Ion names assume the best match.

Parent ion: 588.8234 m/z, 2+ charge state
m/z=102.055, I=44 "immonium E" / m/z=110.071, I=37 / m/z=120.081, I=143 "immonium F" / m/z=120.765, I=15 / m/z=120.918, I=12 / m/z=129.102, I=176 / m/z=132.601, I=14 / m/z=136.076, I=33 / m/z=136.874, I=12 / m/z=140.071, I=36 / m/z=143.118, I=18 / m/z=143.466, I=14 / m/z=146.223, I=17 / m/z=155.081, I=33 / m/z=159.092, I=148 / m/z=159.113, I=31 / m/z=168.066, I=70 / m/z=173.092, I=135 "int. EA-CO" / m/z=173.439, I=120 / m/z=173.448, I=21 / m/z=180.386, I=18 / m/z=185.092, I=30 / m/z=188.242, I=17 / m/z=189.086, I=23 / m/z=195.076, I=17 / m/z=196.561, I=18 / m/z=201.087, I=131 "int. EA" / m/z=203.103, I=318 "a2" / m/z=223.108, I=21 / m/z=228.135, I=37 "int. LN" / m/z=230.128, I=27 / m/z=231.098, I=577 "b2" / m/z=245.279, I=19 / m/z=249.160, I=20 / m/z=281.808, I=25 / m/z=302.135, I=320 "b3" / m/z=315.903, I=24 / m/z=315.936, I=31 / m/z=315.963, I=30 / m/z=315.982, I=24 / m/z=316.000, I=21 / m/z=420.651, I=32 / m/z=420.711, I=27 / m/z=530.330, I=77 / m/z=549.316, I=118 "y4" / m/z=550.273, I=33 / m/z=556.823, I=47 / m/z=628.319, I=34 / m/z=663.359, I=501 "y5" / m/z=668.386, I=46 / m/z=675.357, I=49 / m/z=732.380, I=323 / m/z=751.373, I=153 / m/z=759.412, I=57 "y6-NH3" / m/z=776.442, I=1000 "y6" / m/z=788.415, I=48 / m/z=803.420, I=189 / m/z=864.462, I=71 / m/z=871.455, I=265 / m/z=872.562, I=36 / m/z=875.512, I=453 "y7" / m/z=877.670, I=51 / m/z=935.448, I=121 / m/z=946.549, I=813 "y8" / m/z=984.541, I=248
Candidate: TEAVLNNRFI - 99%
Modified residues: none
Error: +2.0 ppm
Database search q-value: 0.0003
Observed mass: 1175.632 Da

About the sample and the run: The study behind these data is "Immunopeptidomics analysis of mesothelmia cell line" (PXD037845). Sample origin: Homo sapiens. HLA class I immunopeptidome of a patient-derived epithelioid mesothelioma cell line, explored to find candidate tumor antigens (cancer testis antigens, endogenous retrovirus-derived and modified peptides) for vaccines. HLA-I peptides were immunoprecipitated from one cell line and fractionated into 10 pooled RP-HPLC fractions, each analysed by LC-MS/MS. The peptides under study were measured in the absence of a protease digestion step. Instrument = Orbitrap Fusion.